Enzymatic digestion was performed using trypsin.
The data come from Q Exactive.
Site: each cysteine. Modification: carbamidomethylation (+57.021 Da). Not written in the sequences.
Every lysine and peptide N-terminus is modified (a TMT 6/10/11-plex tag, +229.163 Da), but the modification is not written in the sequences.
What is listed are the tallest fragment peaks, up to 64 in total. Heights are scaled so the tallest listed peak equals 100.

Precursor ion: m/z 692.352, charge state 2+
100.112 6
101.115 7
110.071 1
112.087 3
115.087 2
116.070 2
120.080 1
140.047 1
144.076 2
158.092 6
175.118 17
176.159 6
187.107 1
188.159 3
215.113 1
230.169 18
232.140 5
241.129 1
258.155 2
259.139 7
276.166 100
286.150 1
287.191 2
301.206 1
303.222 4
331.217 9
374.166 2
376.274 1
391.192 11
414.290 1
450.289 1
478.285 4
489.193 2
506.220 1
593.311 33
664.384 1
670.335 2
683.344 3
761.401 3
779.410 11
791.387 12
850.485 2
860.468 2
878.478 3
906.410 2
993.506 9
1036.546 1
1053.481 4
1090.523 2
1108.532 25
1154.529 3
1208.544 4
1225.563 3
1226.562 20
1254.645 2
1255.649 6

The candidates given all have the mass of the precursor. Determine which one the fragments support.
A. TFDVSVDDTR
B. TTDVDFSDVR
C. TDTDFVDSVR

A = TFDVSVDDTR. Totals of matched b and y ions: 14 for A, 4 for B and 3 for C.

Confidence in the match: 99%
Peak assignments:
immonium R-17	112.087
immonium F	120.080
y1-17	158.092
y1	175.118
VS internal	187.107
intact tag	230.169
y2-18	258.155
y2-17	259.139
y2	276.166
a1	303.222
b1	331.217
y3-17	374.166
y3	391.192
a2	450.289
b2	478.285
y4-17	489.193
y4	506.220
b3	593.311
parent-18(2+)	683.344
b5-18	761.401
b5	779.410
y7	791.387
a6	850.485
b6-18	860.468
b6	878.478
y8	906.410
b7	993.506
y9	1053.481
b8-18	1090.523
b8	1108.532